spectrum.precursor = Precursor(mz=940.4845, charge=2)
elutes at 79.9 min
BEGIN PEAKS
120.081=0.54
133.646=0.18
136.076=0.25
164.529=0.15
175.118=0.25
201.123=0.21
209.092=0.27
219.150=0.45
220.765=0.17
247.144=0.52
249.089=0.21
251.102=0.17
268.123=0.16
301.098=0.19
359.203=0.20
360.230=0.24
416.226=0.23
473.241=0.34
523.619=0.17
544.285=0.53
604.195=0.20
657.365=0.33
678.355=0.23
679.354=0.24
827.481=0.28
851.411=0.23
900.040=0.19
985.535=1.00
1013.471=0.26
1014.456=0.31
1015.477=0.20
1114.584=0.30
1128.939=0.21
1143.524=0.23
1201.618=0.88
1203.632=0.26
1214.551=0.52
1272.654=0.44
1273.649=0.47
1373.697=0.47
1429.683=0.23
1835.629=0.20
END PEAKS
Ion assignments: Imm-F 120.08, y1+ 175.12, a2+ 219.15, b2+ 247.14, internal M[+15.9949]T 249.09, y3+ 359.20, b3+ 360.23, y4+ 416.23, y5+ 473.24, y6+ 544.29, y7+ 657.37, y15-H2O++ 678.36, b6+ 679.35, y9+ 827.48, y11+ 985.54, y12+ 1114.58, y13+ 1201.62, y14+ 1272.65, y14+ 13C 1273.65, y15+ 1373.70
Candidate peptides: {"VFIM[+15.9949]TASEGTGIIAGGPSR": "almost certain, 99%"}
PTMs: oxidation on M4
Formula: C81H134N22O27S
Theoretical neutral mass: 1878.9509 Da
Share of listed intensity explained: 62%
Measured neutral mass: 1878.954 Da

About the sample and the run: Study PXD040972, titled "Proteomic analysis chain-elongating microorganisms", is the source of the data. Sample details: organism: Clostridium kluyveri-dominated enrichment culture; material: cell pellet; medium: mineral medium. Protease: trypsin. Instrument: Q Exactive, HCD.